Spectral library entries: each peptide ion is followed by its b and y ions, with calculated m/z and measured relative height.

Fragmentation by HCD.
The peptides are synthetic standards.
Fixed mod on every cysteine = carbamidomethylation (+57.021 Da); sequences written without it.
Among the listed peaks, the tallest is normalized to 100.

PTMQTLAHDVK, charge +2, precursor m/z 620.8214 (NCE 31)
x=147.113; relInt=37.0; ion=y1
x=199.108; relInt=73.0; ion=b2
x=246.181; relInt=79.0; ion=y2
x=330.148; relInt=13.0; ion=b3
x=361.208; relInt=22.0; ion=y3
x=440.721; relInt=3.0; ion=b8++
x=456.251; relInt=4.0; ion=y8++
x=458.207; relInt=20.0; ion=b4
x=498.234; relInt=76.0; ion=b9++
x=521.771; relInt=24.0; ion=y9++
x=547.769; relInt=10.0; ion=b10++
x=559.254; relInt=11.0; ion=b5
x=569.304; relInt=46.0; ion=y5
x=572.295; relInt=36.0; ion=y10++
x=672.339; relInt=10.0; ion=b6
x=682.388; relInt=36.0; ion=y6
x=743.376; relInt=9.0; ion=b7
x=783.436; relInt=72.0; ion=y7
x=880.435; relInt=13.0; ion=b8
x=911.495; relInt=49.0; ion=y8
x=995.461; relInt=55.0; ion=b9
x=1042.535; relInt=100.0; ion=y9
x=1094.530; relInt=14.0; ion=b10
x=1143.583; relInt=51.0; ion=y10

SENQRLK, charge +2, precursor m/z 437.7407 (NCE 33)
x=147.113; relInt=55.0; ion=y1
x=217.082; relInt=28.0; ion=b2
x=260.197; relInt=17.0; ion=y2
x=272.682; relInt=2.0; ion=y4++
x=308.146; relInt=2.0; ion=b5++
x=329.703; relInt=16.0; ion=y5++
x=394.225; relInt=10.0; ion=y6++
x=416.298; relInt=13.0; ion=y3
x=544.357; relInt=26.0; ion=y4
x=615.284; relInt=20.0; ion=b5
x=658.399; relInt=100.0; ion=y5
x=728.369; relInt=7.0; ion=b6
x=787.442; relInt=9.0; ion=y6

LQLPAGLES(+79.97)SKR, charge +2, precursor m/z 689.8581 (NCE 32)
x=175.119; relInt=9.0; ion=y1
x=242.150; relInt=100.0; ion=b2
x=303.214; relInt=7.0; ion=y2
x=355.234; relInt=16.0; ion=b3
x=512.745; relInt=22.0; ion=y9++
x=557.244; relInt=2.0; ion=y4
x=569.287; relInt=12.0; ion=y10++
x=633.316; relInt=8.0; ion=y11++
x=686.287; relInt=3.0; ion=y5
x=799.371; relInt=1.0; ion=y6
x=856.392; relInt=8.0; ion=y7
x=1024.482; relInt=48.0; ion=y9
x=1137.566; relInt=8.0; ion=y10

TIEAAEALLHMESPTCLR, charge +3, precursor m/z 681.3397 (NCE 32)
x=175.119; relInt=21.0; ion=y1
x=215.139; relInt=100.0; ion=b2
x=288.203; relInt=4.0; ion=y2
x=323.671; relInt=2.0; ion=y5++
x=344.182; relInt=28.0; ion=b3
x=415.219; relInt=9.0; ion=b4
x=448.234; relInt=3.0; ion=y3
x=486.256; relInt=2.0; ion=b5
x=549.281; relInt=3.0; ion=y4
x=565.758; relInt=58.0; ion=y9++
x=615.298; relInt=3.0; ion=b6
x=622.300; relInt=18.0; ion=y10++
x=646.334; relInt=30.0; ion=y5
x=678.842; relInt=13.0; ion=y11++
x=714.360; relInt=24.0; ion=y12++
x=733.366; relInt=53.0; ion=y6
x=778.882; relInt=15.0; ion=y13++
x=814.400; relInt=34.0; ion=y14++
x=849.919; relInt=35.0; ion=y15++
x=862.409; relInt=59.0; ion=y7
x=914.440; relInt=87.0; ion=y16++
x=993.449; relInt=86.0; ion=y8
x=1130.508; relInt=96.0; ion=y9
x=1243.592; relInt=37.0; ion=y10
x=1356.676; relInt=10.0; ion=y11
x=1427.713; relInt=8.0; ion=y12
x=1627.793; relInt=3.0; ion=y14

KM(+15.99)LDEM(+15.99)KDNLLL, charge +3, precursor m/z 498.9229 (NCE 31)
x=132.102; relInt=100.0; ion=y1
x=195.114; relInt=7.0; ion=b3++
x=245.186; relInt=15.0; ion=y2
x=276.138; relInt=14.0; ion=b2
x=389.222; relInt=11.0; ion=b3
x=504.249; relInt=17.0; ion=b4
x=512.228; relInt=21.0; ion=b8++
x=553.774; relInt=8.0; ion=y9++
x=569.249; relInt=84.0; ion=b9++
x=625.791; relInt=49.0; ion=b10++
x=633.291; relInt=12.0; ion=b5
x=682.333; relInt=9.0; ion=b11++
x=780.327; relInt=14.0; ion=b6
x=908.422; relInt=8.0; ion=b7
x=1023.449; relInt=11.0; ion=b8

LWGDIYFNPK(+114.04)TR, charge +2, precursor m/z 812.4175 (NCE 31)
x=175.119; relInt=6.0; ion=y1
x=276.167; relInt=3.0; ion=y2
x=300.171; relInt=34.0; ion=b2
x=357.192; relInt=5.0; ion=b3
x=472.219; relInt=28.0; ion=b4
x=518.305; relInt=2.0; ion=y3
x=585.303; relInt=7.0; ion=b5
x=615.357; relInt=52.0; ion=y4
x=634.325; relInt=17.0; ion=y9++
x=729.400; relInt=38.0; ion=y5
x=748.366; relInt=3.0; ion=b6
x=755.875; relInt=7.0; ion=y11++
x=876.469; relInt=62.0; ion=y6
x=895.435; relInt=2.0; ion=b7
x=1039.532; relInt=100.0; ion=y7
x=1152.616; relInt=28.0; ion=y8
x=1267.643; relInt=12.0; ion=y9
x=1324.664; relInt=77.0; ion=y10

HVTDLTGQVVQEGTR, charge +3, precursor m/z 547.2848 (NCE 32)
x=175.119; relInt=8.0; ion=y1
x=237.135; relInt=16.0; ion=b2
x=276.167; relInt=3.0; ion=y2
x=295.648; relInt=1.0; ion=y5++
x=333.188; relInt=22.0; ion=y3
x=334.174; relInt=6.0; ion=b6++
x=338.182; relInt=2.0; ion=b3
x=345.182; relInt=4.0; ion=y6++
x=362.685; relInt=4.0; ion=b7++
x=394.717; relInt=1.0; ion=y7++
x=426.714; relInt=3.0; ion=b8++
x=453.209; relInt=21.0; ion=b4
x=462.231; relInt=30.0; ion=y4
x=476.248; relInt=4.0; ion=b9++
x=566.293; relInt=38.0; ion=b5
x=590.289; relInt=78.0; ion=y5
x=654.333; relInt=5.0; ion=b12++
x=667.341; relInt=30.0; ion=b6
x=689.358; relInt=100.0; ion=y6
x=724.362; relInt=11.0; ion=b7
x=788.426; relInt=43.0; ion=y7
x=852.421; relInt=55.0; ion=b8
x=916.485; relInt=4.0; ion=y8
x=951.489; relInt=18.0; ion=b9
x=973.506; relInt=8.0; ion=y9
x=1050.558; relInt=1.0; ion=b10

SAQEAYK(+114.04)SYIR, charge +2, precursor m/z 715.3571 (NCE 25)
x=159.076; relInt=15.0; ion=b2
x=175.119; relInt=22.0; ion=y1
x=287.135; relInt=21.0; ion=b3
x=288.203; relInt=13.0; ion=y2
x=416.178; relInt=29.0; ion=b4
x=451.266; relInt=13.0; ion=y3
x=472.253; relInt=6.0; ion=y6++
x=487.215; relInt=27.0; ion=b5
x=538.298; relInt=62.0; ion=y4
x=572.293; relInt=4.0; ion=y8++
x=628.301; relInt=13.0; ion=b10++
x=636.323; relInt=39.0; ion=y9++
x=650.278; relInt=13.0; ion=b6
x=671.841; relInt=12.0; ion=y10++
x=780.436; relInt=63.0; ion=y5
x=892.416; relInt=16.0; ion=b7
x=943.500; relInt=100.0; ion=y6
x=979.448; relInt=5.0; ion=b8
x=1014.537; relInt=88.0; ion=y7
x=1143.579; relInt=92.0; ion=y8
x=1255.595; relInt=10.0; ion=b10
x=1271.638; relInt=9.0; ion=y9

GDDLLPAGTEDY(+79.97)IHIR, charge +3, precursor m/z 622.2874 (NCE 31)
x=173.056; relInt=6.0; ion=b2
x=175.119; relInt=9.0; ion=y1
x=288.083; relInt=33.0; ion=b3
x=288.203; relInt=5.0; ion=y2
x=401.167; relInt=20.0; ion=b4
x=425.262; relInt=9.0; ion=y3
x=513.226; relInt=3.0; ion=y7++
x=514.251; relInt=7.0; ion=b5
x=538.346; relInt=5.0; ion=y4
x=563.750; relInt=2.0; ion=y8++
x=592.261; relInt=12.0; ion=y9++
x=627.779; relInt=10.0; ion=y10++
x=676.306; relInt=100.0; ion=y11++
x=732.848; relInt=13.0; ion=y12++
x=781.376; relInt=7.0; ion=y5
x=896.403; relInt=11.0; ion=y6
x=1025.445; relInt=5.0; ion=y7
x=1126.493; relInt=4.0; ion=y8
x=1183.514; relInt=13.0; ion=y9
x=1254.551; relInt=7.0; ion=y10
x=1351.604; relInt=2.0; ion=y11

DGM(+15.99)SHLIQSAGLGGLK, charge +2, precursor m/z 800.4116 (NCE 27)
x=147.113; relInt=26.0; ion=y1
x=173.056; relInt=2.0; ion=b2
x=260.197; relInt=13.0; ion=y2
x=317.218; relInt=20.0; ion=y3
x=320.091; relInt=16.0; ion=b3
x=374.240; relInt=57.0; ion=y4
x=407.123; relInt=8.0; ion=b4
x=487.324; relInt=12.0; ion=y5
x=528.743; relInt=1.0; ion=b10++
x=544.182; relInt=52.0; ion=b5
x=544.345; relInt=37.0; ion=y6
x=557.253; relInt=8.0; ion=b11++
x=597.354; relInt=38.0; ion=y12++
x=613.795; relInt=3.0; ion=b12++
x=615.382; relInt=21.0; ion=y7
x=640.870; relInt=26.0; ion=y13++
x=642.306; relInt=5.0; ion=b13++
x=657.266; relInt=72.0; ion=b6
x=670.817; relInt=9.0; ion=b14++
x=702.414; relInt=56.0; ion=y8
x=714.387; relInt=11.0; ion=y14++
x=727.359; relInt=3.0; ion=b15++
x=742.898; relInt=70.0; ion=y15++
x=770.350; relInt=56.0; ion=b7
x=830.473; relInt=86.0; ion=y9
x=898.409; relInt=21.0; ion=b8
x=943.557; relInt=100.0; ion=y10
x=985.441; relInt=5.0; ion=b9
x=1056.478; relInt=7.0; ion=b10
x=1056.641; relInt=59.0; ion=y11
x=1113.499; relInt=8.0; ion=b11
x=1193.700; relInt=14.0; ion=y12
x=1226.583; relInt=10.0; ion=b12
x=1280.732; relInt=10.0; ion=y13
x=1283.605; relInt=4.0; ion=b13
x=1340.626; relInt=8.0; ion=b14
x=1453.710; relInt=8.0; ion=b15

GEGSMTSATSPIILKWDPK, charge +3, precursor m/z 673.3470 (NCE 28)
x=147.113; relInt=5.0; ion=y1
x=187.071; relInt=19.0; ion=b2
x=244.093; relInt=7.0; ion=b3
x=244.166; relInt=100.0; ion=y2
x=331.125; relInt=6.0; ion=b4
x=462.165; relInt=3.0; ion=b5
x=545.272; relInt=3.0; ion=y4
x=555.340; relInt=6.0; ion=y9++
x=563.213; relInt=1.0; ion=b6
x=598.856; relInt=3.0; ion=y10++
x=649.379; relInt=8.0; ion=y11++
x=673.367; relInt=37.0; ion=y5
x=684.898; relInt=11.0; ion=y12++
x=728.414; relInt=26.0; ion=y13++
x=778.938; relInt=37.0; ion=y14++
x=786.451; relInt=6.0; ion=y6
x=844.458; relInt=14.0; ion=y15++
x=887.974; relInt=7.0; ion=y16++
x=899.535; relInt=4.0; ion=y7
x=916.485; relInt=17.0; ion=y17++
x=936.464; relInt=1.0; ion=b18++
x=1109.672; relInt=13.0; ion=y9
x=1196.704; relInt=5.0; ion=y10
x=1297.751; relInt=3.0; ion=y11

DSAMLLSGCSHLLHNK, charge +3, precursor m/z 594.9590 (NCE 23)
x=147.113; relInt=1.0; ion=y1
x=203.066; relInt=9.0; ion=b2
x=261.156; relInt=9.0; ion=y2
x=274.103; relInt=19.0; ion=b3
x=398.215; relInt=3.0; ion=y3
x=405.144; relInt=14.0; ion=b4
x=504.756; relInt=2.0; ion=y8++
x=511.299; relInt=1.0; ion=y4
x=518.228; relInt=15.0; ion=b5
x=533.267; relInt=17.0; ion=y9++
x=576.783; relInt=59.0; ion=y10++
x=631.312; relInt=5.0; ion=b6
x=633.325; relInt=99.0; ion=y11++
x=689.867; relInt=100.0; ion=y12++
x=718.344; relInt=3.0; ion=b7
x=755.387; relInt=69.0; ion=y13++
x=790.905; relInt=41.0; ion=y14++

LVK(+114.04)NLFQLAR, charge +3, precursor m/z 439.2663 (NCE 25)
x=175.119; relInt=17.0; ion=y1
x=180.124; relInt=3.0; ion=y3++
x=213.160; relInt=25.0; ion=b2
x=244.153; relInt=2.0; ion=y4++
x=246.156; relInt=30.0; ion=y2
x=285.174; relInt=2.0; ion=b4++
x=317.687; relInt=4.0; ion=y5++
x=341.716; relInt=9.0; ion=b5++
x=359.240; relInt=100.0; ion=y3
x=415.250; relInt=5.0; ion=b6++
x=455.298; relInt=7.0; ion=b3
x=479.279; relInt=1.0; ion=b7++
x=487.299; relInt=97.0; ion=y4
x=552.320; relInt=30.0; ion=y8++
x=569.341; relInt=20.0; ion=b4
x=601.854; relInt=11.0; ion=y9++
x=634.367; relInt=23.0; ion=y5
x=682.425; relInt=73.0; ion=b5
x=747.451; relInt=5.0; ion=y6
x=829.493; relInt=10.0; ion=b6
x=861.494; relInt=2.0; ion=y7
x=957.552; relInt=1.0; ion=b7

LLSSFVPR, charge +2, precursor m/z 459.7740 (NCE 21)
x=227.175; relInt=34.0; ion=b2
x=272.172; relInt=4.0; ion=y2
x=314.207; relInt=4.0; ion=b3
x=346.690; relInt=3.0; ion=y6++
x=371.240; relInt=5.0; ion=y3
x=403.232; relInt=2.0; ion=y7++
x=518.309; relInt=7.0; ion=y4
x=605.341; relInt=11.0; ion=y5
x=692.373; relInt=100.0; ion=y6
x=805.457; relInt=6.0; ion=y7